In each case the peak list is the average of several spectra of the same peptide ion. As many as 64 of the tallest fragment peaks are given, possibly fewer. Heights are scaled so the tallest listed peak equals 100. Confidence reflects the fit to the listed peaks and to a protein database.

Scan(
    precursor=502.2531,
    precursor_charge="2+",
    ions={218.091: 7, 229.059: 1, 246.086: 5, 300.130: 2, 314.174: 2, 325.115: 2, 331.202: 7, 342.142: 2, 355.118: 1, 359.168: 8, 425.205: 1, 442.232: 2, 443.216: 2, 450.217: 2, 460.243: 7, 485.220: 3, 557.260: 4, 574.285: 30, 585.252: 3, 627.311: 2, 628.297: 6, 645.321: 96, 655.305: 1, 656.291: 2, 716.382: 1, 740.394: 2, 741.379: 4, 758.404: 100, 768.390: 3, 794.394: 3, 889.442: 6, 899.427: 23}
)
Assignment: NMLANEGVR
Estimated confidence: firm
Modifications: none
Calculated mass: 1002.4917 Da
Bond coverage: 6 of 8
Order not shown by the fragments: G7-R9
Peak assignments: 331.202 is y3 | 460.243 is y4 | 574.285 is y5 | 645.321 is y6 | 758.404 is y7 | 889.442 is y8 | 246.086 is b2 | 359.168 is b3 | 314.174 is y3-NH3 | 442.232 is y4-H2O | 443.216 is y4-NH3 | 557.260 is y5-NH3 | 627.311 is y6-H2O | 628.297 is y6-NH3 | 740.394 is y7-H2O | 741.379 is y7-NH3 | 229.059 is b2-NH3 | 342.142 is b3-NH3 | 218.091 is a2

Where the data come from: Sample from Zea mays. The spectra were recorded with CID fragmentation.